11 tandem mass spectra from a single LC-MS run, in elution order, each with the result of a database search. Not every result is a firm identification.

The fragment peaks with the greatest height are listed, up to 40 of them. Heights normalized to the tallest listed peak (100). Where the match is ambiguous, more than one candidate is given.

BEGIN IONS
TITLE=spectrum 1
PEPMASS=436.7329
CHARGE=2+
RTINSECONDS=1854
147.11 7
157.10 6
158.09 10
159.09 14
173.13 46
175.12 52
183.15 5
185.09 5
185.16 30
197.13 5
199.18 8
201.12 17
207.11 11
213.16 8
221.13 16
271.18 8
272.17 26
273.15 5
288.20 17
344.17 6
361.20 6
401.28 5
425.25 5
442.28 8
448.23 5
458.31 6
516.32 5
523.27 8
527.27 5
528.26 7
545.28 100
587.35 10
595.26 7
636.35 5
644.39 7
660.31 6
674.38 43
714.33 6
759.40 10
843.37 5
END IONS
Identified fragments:
157.10 → internal PS-28
158.09 → y1-17
159.09 → immonium W
175.12 → y1
185.09 → internal PS
185.16 → a2
213.16 → b2
273.15 → y4^2+
344.17 → y2-17
361.20 → y2
448.23 → y3
527.27 → y4-18
528.26 → y4-17
545.28 → y4
660.31 → y5
Assignment: VLDPSWR (confidence 0.85); another sequence or form (confidence 0.15)
Calculated monoisotopic mass: 871.4552 Da

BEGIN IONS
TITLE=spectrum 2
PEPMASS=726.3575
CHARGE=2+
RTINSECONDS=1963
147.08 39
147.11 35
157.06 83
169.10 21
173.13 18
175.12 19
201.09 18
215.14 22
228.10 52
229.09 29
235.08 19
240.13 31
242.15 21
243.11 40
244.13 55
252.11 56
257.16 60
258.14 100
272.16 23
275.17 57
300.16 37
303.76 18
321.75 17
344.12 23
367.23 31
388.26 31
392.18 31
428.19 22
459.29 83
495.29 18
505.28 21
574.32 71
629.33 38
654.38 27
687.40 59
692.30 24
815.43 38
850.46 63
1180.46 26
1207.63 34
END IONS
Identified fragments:
147.08 → a2
147.11 → y1
157.06 → b2-18
228.10 → b3-18
229.09 → internal GGN
242.15 → internal IQ
243.11 → internal NQ
257.16 → y2-18
258.14 → y2-17
275.17 → y2
300.16 → internal LDA
388.26 → y3
392.18 → internal YLD
459.29 → y4
574.32 → y5
687.40 → y6
850.46 → y7
Assignment: SSAGGNQYLDAIQK (confidence 0.99)
Calculated monoisotopic mass: 1450.7052 Da

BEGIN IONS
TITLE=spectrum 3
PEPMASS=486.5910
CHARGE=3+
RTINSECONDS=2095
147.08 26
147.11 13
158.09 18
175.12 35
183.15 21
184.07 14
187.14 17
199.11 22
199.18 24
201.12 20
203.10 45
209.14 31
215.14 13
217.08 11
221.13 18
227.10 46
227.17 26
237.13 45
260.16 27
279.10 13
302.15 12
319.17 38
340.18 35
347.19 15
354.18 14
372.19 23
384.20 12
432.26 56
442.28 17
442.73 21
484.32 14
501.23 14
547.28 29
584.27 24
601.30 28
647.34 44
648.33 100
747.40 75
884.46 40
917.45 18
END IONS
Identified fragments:
147.11 → y1
199.11 → a2
227.10 → b2
340.18 → b3
347.19 → y3
372.19 → internal GDKA
547.28 → b10-18^2+
584.27 → b5-17
601.30 → b5
647.34 → y6
Assignment: PELFNPIGDKAEK (confidence 0.75); another sequence or form (confidence 0.25)

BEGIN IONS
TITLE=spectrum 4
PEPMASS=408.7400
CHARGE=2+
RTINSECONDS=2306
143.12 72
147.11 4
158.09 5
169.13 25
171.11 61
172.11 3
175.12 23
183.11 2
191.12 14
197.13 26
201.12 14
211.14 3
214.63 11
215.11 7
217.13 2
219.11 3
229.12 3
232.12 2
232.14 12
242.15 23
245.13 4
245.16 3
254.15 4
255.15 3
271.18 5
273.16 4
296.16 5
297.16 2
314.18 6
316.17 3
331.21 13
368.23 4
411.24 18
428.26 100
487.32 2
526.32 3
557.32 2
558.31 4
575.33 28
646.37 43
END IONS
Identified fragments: no assignments
Assignment: no confident match

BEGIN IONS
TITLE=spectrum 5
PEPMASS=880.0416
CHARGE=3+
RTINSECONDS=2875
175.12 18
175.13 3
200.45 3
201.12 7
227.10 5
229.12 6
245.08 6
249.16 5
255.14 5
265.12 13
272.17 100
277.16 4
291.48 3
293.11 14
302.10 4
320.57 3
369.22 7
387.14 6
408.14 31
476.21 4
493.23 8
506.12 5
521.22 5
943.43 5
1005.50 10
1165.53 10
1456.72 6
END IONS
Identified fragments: no assignments
Assignment: no reliable match

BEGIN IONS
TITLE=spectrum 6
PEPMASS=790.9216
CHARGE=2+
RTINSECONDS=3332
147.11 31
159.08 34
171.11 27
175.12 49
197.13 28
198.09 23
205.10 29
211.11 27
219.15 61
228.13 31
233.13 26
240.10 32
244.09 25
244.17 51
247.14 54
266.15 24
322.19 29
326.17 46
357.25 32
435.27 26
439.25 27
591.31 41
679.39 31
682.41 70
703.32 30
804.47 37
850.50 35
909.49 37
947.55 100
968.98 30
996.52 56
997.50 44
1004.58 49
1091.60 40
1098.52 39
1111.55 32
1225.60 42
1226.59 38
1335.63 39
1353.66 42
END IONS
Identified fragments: no assignments
Assignment: unknown

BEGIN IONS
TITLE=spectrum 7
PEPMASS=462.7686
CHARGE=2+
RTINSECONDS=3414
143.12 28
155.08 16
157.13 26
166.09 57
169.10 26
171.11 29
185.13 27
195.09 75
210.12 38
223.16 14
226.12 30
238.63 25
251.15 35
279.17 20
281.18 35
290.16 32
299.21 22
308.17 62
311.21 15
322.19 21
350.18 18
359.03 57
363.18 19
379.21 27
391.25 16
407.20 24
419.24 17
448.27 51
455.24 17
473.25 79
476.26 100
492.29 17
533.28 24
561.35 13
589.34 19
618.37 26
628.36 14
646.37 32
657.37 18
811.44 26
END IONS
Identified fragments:
143.12 → a2
171.11 → b2
657.37 → y6
811.44 → y8
Assignment: LGPAEPRGK (confidence 0.40); another sequence or form (confidence 0.60)

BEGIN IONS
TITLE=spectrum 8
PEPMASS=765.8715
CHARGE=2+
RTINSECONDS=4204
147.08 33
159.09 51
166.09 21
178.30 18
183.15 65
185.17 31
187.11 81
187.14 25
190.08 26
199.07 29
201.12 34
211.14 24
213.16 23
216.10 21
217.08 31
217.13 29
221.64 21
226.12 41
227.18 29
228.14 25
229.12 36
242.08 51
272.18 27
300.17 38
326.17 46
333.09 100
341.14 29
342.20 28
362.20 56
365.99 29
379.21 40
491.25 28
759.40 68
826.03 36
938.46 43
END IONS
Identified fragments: no assignments
Assignment: unidentified

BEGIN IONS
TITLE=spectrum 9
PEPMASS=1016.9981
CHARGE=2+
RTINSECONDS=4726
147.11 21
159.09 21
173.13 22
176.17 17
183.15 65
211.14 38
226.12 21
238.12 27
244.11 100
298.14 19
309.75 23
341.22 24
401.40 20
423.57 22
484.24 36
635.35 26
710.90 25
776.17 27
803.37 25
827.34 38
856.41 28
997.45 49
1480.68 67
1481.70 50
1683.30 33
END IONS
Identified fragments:
147.11 → y1
159.09 → immonium W
244.11 → b2
484.24 → internal PTGLD
827.34 → y7
997.45 → y9
1480.68 → y14
Assignment: WGVPIPTGLDGLSDEDYAK (confidence 0.90)
Calculated monoisotopic mass: 2031.9789 Da

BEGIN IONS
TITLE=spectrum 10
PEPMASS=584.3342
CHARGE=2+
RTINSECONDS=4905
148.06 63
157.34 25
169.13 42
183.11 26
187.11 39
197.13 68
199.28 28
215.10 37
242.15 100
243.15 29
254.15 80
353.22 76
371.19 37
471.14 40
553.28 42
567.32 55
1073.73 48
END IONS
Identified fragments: no assignments
Assignment: unidentified

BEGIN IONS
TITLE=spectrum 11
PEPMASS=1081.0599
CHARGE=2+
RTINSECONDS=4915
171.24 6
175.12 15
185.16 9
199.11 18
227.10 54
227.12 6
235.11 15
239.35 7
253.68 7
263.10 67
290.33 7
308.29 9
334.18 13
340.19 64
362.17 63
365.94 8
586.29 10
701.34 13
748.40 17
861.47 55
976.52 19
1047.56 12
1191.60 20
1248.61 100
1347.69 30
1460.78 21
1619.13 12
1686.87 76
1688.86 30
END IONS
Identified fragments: no assignments
Assignment: unidentified

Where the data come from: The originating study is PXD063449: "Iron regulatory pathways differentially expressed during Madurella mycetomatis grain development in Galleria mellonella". Species sampled: Madurella mycetomatis. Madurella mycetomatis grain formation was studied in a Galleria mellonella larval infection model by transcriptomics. Mycelia grown 7 days in iron-deplete medium, ground in liquid nitrogen, SDS lysis, FASP tryptic digest; 250 ng peptides on Dionex RSLCnano with Q Exactive, 2 h 13 min gradient, Top15 DDA; Proteome Discoverer search. Experimental condition: strain: MM55; material: mycelia; treatment: iron limitation; time: 7 days; medium: iron-deplete yeast nitrogen base with glucose and glutamine, pH 6.5; extract: SDS lysate, FASP tryptic digest. Peptides were produced with trypsin as the protease. The mass spectrometer used was Q Exactive, with HCD as the fragmentation method.